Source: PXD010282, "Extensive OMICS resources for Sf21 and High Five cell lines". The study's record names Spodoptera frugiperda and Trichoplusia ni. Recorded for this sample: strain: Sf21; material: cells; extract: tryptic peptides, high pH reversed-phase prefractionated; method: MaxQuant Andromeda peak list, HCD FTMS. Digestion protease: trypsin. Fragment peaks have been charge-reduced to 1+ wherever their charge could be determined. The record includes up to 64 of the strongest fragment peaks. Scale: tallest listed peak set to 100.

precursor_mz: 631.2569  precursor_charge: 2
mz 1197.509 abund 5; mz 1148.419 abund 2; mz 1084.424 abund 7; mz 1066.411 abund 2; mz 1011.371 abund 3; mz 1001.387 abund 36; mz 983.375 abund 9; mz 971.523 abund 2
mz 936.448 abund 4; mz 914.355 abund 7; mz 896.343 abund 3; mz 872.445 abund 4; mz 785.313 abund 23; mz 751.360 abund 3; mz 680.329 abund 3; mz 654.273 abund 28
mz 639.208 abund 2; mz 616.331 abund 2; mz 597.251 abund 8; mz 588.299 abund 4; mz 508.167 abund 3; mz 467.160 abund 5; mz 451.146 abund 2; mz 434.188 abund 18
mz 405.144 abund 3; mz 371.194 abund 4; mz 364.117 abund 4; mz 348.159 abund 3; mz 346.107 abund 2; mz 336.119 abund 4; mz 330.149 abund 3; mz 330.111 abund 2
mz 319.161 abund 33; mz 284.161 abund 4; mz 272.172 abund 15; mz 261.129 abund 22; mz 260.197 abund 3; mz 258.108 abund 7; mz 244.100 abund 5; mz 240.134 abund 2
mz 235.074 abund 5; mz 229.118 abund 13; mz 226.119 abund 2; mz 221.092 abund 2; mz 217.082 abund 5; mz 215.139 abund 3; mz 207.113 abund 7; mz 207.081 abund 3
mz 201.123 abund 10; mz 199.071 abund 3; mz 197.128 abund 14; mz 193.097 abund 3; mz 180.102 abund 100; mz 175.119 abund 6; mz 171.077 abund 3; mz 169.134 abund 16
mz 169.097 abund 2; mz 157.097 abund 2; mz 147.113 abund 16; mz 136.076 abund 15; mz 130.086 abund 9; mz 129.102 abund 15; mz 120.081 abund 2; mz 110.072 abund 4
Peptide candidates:
- LM(ox)SEMGYDGDK	firm, 99%
PTMs: oxidation on M2
Elemental formula: C51H80N12O21S2
Calculated mass: 1260.5002 Da
Error: -0.8 ppm
Matched intensity: 56%
Bonds covered: 9 of 10
Order taken from the database: G9-D10
Annotation: y1-18 at 129.102, y1-17 at 130.086, immonium Y at 136.076, y1 at 147.113, internal GY-28 at 193.097, b2-64 at 197.128, internal SE-18 at 199.071, internal M(ox)S-28 at 207.081, internal SE at 217.082, internal GY at 221.092, internal M(ox)S at 235.074, b2 at 261.129, b3-64 at 284.161, y3 at 319.161, b3-18 at 330.149, internal GYD at 336.119, internal M(ox)SE-18 at 346.107, b3 at 348.159, internal M(ox)SE at 364.117, internal SEMG at 405.144, y4 at 434.188, internal YDGD at 451.146, internal MGYD at 467.160, y5 at 597.251, y6 at 654.273, y7 at 785.313, y8-18 at 896.343, y8 at 914.355, y9-18 at 983.375, y9 at 1001.387, y10-64 at 1084.424, y10 at 1148.419